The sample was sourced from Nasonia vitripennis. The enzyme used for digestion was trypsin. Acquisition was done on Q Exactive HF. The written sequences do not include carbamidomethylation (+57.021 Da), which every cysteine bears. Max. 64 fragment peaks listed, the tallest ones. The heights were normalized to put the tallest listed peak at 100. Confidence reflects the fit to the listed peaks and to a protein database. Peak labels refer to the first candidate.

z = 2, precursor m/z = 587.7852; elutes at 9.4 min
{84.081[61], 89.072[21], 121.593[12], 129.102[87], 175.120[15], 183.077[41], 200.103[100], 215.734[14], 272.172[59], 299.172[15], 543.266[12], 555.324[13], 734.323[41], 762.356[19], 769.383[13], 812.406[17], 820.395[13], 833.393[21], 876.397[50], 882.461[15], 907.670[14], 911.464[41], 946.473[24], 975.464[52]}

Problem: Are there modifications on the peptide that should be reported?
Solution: Yes, this peptide has oxidation on M6.

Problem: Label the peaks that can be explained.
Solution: 175.12 (y1), 272.17 (y2), 762.36 (y6), 876.40 (y7), 975.46 (y8), 200.10 (b2), 299.17 (b3), 812.41 (y7-CH4SO), 911.46 (y8-CH4SO), 543.27 (y9-H2O(2+)), 183.08 (b2-NH3)

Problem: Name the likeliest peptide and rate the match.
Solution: AQVNNM(ox)TQPR
How sure: 99%

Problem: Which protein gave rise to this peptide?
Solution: Secretory carrier-associated membrane protein (A0A7M7QBN5), residues 340 to 349.

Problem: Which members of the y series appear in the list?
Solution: y1, y2, y6, y7 and y8.

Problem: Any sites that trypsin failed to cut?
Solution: Zero missed sites.